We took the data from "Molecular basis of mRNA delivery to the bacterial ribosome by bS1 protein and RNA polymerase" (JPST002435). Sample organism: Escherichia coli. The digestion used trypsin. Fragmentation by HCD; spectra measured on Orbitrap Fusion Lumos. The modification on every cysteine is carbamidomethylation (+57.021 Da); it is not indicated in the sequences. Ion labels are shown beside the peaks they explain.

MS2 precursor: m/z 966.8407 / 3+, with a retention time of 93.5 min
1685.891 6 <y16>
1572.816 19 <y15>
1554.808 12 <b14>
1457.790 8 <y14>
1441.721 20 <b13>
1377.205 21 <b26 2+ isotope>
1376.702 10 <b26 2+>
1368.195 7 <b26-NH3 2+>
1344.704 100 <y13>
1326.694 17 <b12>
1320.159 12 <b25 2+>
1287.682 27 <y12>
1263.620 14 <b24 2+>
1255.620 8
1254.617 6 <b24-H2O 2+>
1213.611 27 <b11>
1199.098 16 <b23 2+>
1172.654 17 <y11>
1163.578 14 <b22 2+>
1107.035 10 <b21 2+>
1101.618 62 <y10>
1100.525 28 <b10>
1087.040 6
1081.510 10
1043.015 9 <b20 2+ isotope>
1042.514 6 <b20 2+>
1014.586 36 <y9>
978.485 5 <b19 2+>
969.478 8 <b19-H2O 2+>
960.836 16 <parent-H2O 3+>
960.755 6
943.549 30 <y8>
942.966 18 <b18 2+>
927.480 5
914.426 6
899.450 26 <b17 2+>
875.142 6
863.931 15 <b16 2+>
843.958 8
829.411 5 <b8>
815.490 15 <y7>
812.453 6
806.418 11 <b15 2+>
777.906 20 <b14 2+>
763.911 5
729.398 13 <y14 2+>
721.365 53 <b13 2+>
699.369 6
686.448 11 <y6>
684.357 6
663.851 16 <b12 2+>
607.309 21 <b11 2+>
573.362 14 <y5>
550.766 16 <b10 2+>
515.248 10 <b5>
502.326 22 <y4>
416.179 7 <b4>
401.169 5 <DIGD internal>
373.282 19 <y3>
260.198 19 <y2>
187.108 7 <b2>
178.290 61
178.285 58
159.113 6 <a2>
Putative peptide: SVNDVKADE(+14.02)QILDIGDASAQELAEILK
Certainty: 85%
PTMs: methylation on E9
Chemical formula: C124H208N32O47
Monoisotopic mass: 2897.4870 Da
Error: +4.6 ppm
Backbone bonds with an ion: 21 of 26
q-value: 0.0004
Protein: Phosphoglycerate kinase (pgk, Q8XD03)
Protein positions: 273-299
Species: Escherichia coli
Observed mass: 2897.500 Da